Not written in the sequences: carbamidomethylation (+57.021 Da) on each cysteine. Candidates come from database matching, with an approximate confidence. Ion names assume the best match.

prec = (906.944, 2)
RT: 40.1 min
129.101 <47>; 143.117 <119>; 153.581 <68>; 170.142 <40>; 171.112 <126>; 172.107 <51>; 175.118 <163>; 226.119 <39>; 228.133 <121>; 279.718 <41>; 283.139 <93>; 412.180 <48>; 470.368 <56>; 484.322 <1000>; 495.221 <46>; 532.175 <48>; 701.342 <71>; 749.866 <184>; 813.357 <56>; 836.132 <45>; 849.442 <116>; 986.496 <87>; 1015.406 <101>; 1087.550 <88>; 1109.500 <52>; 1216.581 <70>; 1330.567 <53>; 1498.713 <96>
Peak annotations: {"y(1) +R": 175.118, "y(4) +PLV": 484.322, "y(7) +YSD": 849.442, "y(8) +H": 986.496, "y(9) +T": 1087.550, "y(10) +E": 1216.581, "y(12)^2 +GQ": 701.342, "y(13) +P": 1498.713, "y(13)^2": 749.866, "b(2) +AV": 171.112, "b(3) +G": 228.133, "b(11)-H2O": 1109.500, "a(2)": 143.117, "PGQ internal": 283.139, "PGQE internal": 412.180}
Best hit: AVGSPGQETHYSDPLVR - firm, 99%
Molecular formula: C78H121N23O27; Intensity explained: 78%; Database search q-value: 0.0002; Source protein: Methyltransferase FkbM domain-containing protein (NITMOv2_3503, A0A0K2GG09); Stretches of unproven order: A1-V2, G6-Q7, Y11-D13, P14-V16

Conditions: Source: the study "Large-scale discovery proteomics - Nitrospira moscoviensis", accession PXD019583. The material is from Nitrospira moscoviensis. The sample: run type: fraction series; strain: M-1; genome: NZ_CP011801.1; material: cells; medium: NOB mineral salts medium with nitrite; setting: membrane bioreactor, steady state; extract: soluble protein fraction, high pH reversed-phase fractionated; fraction: high pH fraction 3. Protease for the digest: trypsin. Data acquired on Q Exactive.